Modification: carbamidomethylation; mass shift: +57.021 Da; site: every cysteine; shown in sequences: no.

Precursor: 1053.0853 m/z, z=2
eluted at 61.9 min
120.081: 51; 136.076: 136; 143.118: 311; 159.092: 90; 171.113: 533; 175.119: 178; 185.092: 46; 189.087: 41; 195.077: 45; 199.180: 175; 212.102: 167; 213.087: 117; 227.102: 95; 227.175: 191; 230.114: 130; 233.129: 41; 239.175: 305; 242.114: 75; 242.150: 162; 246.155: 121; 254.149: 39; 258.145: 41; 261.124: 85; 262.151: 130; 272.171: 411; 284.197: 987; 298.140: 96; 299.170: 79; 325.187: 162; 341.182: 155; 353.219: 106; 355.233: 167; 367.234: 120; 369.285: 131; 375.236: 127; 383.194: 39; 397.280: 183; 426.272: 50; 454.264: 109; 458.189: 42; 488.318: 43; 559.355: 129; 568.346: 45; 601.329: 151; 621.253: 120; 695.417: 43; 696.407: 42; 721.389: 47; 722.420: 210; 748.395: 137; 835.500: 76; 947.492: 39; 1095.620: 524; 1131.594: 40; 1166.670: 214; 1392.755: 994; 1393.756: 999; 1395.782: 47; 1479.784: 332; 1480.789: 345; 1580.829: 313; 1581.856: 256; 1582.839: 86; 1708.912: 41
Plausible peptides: {"AVLLQTSPEAPYIYALLSR": "99%"}
PTMs: none
Formula: C98H157N23O28
Calculated monoisotopic mass: 2104.1568 Da
Precursor mass error: -0.4 ppm
Cleavages seen: 15 of 18
Source protein: Dipeptidyl peptidase 3 (DPP3, Q9NY33)
Protein positions: 47-65
Protein's organism: Homo sapiens
Precursor neutral mass: 2104.156 Da
Order taken from the database: A1-V2, P8-E9, P11-Y12
Marked peaks:
120.081: 51 <?>; 136.076: 136 <immonium Y>; 143.118: 311 <a2>; 159.092: 90 <?>; 171.113: 533 <b2>; 175.119: 178 <y1>; 185.092: 46 <internal SP>; 189.087: 41 <internal TS>; 195.077: 45 <?>; 199.180: 175 <internal LL-CO>; 212.102: 167 <internal QT-H2O>; 213.087: 117 <?>; 227.102: 95 <internal PE>; 227.175: 191 <internal LL>; 230.114: 130 <internal QT>; 233.129: 41 <internal PY-CO>; 239.175: 305 <?>; 242.114: 75 <?>; 242.150: 162 <internal LQ>; 246.155: 121 <?>; 254.149: 39 <?>; 258.145: 41 <?>; 261.124: 85 <internal PY>; 262.151: 130 <y2>; 272.171: 411 <?>; 284.197: 987 <b3>; 298.140: 96 <internal PEA>; 299.170: 79 <?>; 325.187: 162 <?>; 341.182: 155 <?>; 353.219: 106 <?>; 355.233: 167 <internal LLQ>; 367.234: 120 <?>; 369.285: 131 <a4>; 375.236: 127 <y3>; 383.194: 39 <?>; 397.280: 183 <b4>; 426.272: 50 <?>; 454.264: 109 <?>; 458.189: 42 <?>; 488.318: 43 <y4>; 559.355: 129 <y5>; 568.346: 45 <?>; 601.329: 151 <?>; 621.253: 120 <?>; 695.417: 43 <b7-H2O>; 696.407: 42 <?>; 721.389: 47 <internal PYIYAL>; 722.420: 210 <y6>; 748.395: 137 <?>; 835.500: 76 <y7>; 947.492: 39 <?>; 1095.620: 524 <y9>; 1131.594: 40 <?>; 1166.670: 214 <y10>; 1392.755: 994 <y12>; 1393.756: 999 <y12 13C>; 1395.782: 47 <?>; 1479.784: 332 <y13>; 1480.789: 345 <y13 13C>; 1580.829: 313 <y14>; 1581.856: 256 <?>; 1582.839: 86 <?>; 1708.912: 41 <?>

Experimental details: Sample: Homo sapiens. Fragmented by HCD.